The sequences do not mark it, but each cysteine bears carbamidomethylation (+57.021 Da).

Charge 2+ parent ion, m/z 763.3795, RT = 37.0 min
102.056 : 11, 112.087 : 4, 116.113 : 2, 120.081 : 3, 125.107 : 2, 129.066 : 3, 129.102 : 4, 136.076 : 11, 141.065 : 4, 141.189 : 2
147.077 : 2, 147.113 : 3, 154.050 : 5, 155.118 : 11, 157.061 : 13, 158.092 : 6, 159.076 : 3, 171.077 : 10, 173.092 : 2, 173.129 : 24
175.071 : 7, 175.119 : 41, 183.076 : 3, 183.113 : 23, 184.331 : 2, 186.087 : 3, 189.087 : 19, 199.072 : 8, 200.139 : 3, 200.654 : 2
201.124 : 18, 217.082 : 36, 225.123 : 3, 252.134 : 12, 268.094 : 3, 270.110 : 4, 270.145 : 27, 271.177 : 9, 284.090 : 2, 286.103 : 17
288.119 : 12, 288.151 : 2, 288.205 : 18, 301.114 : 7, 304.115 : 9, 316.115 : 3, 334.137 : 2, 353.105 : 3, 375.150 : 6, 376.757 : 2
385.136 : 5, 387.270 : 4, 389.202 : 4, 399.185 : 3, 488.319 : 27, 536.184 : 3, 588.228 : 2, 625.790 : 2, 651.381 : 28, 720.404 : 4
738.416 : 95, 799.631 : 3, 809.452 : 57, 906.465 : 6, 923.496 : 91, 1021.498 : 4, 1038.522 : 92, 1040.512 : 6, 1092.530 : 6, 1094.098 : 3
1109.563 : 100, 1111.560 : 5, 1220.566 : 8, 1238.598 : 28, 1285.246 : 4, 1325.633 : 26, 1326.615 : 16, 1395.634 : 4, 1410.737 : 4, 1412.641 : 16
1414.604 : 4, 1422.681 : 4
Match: LSSEADNASYTVLR - 0.99
PTMs: none; Calculated monoisotopic mass: 1524.7420 Da; Precursor error: +1.6 ppm; Backbone bonds with an ion: 12 of 13; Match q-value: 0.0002; Residues the ladder does not order: L1-S2
Fragment annotation: 175.119 -> y1; 288.205 -> y2; 387.270 -> y3; 488.319 -> y4; 651.381 -> y5; 738.416 -> y6; 809.452 -> y7; 923.496 -> y8; 1038.522 -> y9; 1109.563 -> y10; 1238.598 -> y11; 1325.633 -> y12; 201.124 -> b2; 288.151 -> b3; 158.092 -> y1-NH3; 271.177 -> y2-NH3; 720.404 -> y6-H2O; 906.465 -> y8-NH3; 1021.498 -> y9-NH3; 1092.530 -> y10-NH3; 1395.634 -> y13-NH3; 183.113 -> b2-H2O; 270.145 -> b3-H2O; 399.185 -> b4-H2O; 173.129 -> a2; 141.065 -> internal AS-H2O; 147.077 -> internal SS-CO; 157.061 -> internal SS-H2O; 159.076 -> internal AS; 175.071 -> internal SS; 186.087 -> internal NA; 189.087 -> internal SE-CO; 199.072 -> internal SE-H2O; 217.082 -> internal SE; 270.110 -> internal SEA-H2O; 286.103 -> internal SSE-H2O; 288.119 -> internal SEA; 301.114 -> internal ADN; 304.115 -> internal SSE; 316.115 -> internal EAD; 375.150 -> internal SSEA; 102.056 -> immonium E; 112.087 -> immonium R-NH3; 136.076 -> immonium Y

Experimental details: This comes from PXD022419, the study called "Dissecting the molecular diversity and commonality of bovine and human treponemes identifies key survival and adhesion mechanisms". Recorded for this sample: organism: Treponema pedis; material: cell pellet. The proteins underwent trypsin digestion. Measurements were performed with Q Exactive as the instrument.